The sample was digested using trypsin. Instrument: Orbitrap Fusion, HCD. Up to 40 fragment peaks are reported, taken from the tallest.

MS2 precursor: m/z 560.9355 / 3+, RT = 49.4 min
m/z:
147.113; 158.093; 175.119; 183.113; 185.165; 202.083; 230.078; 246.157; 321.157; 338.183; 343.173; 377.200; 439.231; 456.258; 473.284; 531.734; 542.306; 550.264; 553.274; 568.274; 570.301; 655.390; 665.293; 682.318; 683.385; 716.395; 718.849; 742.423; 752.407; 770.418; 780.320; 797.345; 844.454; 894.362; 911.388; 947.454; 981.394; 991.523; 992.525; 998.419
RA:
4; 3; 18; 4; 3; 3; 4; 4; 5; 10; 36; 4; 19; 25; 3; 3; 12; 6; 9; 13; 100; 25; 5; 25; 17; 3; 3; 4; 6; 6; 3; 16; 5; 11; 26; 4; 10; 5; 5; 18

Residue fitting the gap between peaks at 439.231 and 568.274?
The distance between the peaks is 129.043, which fits the residue mass of glutamate (E), 129.043.

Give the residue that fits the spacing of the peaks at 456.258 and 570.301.
Gap 114.043: asparagine (N), residue mass 114.043.

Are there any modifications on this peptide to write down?
Modifications to report: none.

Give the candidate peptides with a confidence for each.
RADLNLSNDNETYR
Chance of being right: 0.99

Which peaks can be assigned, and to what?
158.09 y(1)-NH3; 175.12 y(1); 202.08 int SN; 230.08 int ND; 321.16 y(2)-NH3; 338.18 y(2); 343.17 b(3); 377.20 b(7)-NH3++; 439.23 y(3); 456.26 b(4); 542.31 a(5); 550.26 y(4)-H2O; 553.27 b(5)-NH3; 568.27 y(4); 570.30 b(5); 655.39 a(6); 665.29 y(5)-NH3; 682.32 y(5); 683.39 b(6); 742.42 a(7); 752.41 b(7)-H2O; 770.42 b(7); 780.32 y(6)-NH3; 797.35 y(6); 894.36 y(7)-NH3; 911.39 y(7); 981.39 y(8)-NH3; 998.42 y(8)